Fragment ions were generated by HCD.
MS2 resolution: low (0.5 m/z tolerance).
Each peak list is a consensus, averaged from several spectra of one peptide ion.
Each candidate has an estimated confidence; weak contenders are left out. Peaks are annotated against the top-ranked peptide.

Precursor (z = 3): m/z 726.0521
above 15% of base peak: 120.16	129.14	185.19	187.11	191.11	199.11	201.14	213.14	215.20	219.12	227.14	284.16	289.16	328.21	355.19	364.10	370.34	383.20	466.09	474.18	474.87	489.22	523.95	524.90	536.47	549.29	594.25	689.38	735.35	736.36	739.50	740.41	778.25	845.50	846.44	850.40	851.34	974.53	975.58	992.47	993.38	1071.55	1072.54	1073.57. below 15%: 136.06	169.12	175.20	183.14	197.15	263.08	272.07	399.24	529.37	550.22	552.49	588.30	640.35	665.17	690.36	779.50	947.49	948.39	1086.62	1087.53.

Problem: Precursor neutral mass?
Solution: 2175.134 Da [(m/z − 1.00728) × 3].

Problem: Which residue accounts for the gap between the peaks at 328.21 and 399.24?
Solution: gap=71.03; residue=alanine (A); residue mass=71.04

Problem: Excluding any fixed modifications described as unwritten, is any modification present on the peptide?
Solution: The answer is yes: oxidation on M8.

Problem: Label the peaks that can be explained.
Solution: 1071.55 y(11), 536.47 y(11)^2, 187.11 a(2), 1072.54 y(11) isotope, 215.20 b(2), 689.38 y(7), 845.50 y(9), 735.35 b(14)-H2O^2, 201.14 y(2)-NH3, 974.53 y(10), 846.44 y(9) isotope, 489.22 y(5), 992.47 b(9), 328.21 b(3), 975.58 y(10) isotope, 289.16 y(3), 1087.53 b(10)-H2O, 588.30 y(6), 690.36 y(7) isotope, 197.15 b(2)-H2O, 399.24 b(4)

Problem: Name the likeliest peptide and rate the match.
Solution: TILATETM[+15.9949]DIPEGVTVTVAAK
Assignment confidence: confident, 99%

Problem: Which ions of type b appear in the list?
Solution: b2, b3, b4 and b9.

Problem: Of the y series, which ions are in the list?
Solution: y3, y5, y6, y7, y9, y10 and y11.

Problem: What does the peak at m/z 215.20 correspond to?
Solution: Ion b(2) is the peak at m/z 215.20: the first 2 residues (TI), charge 1+.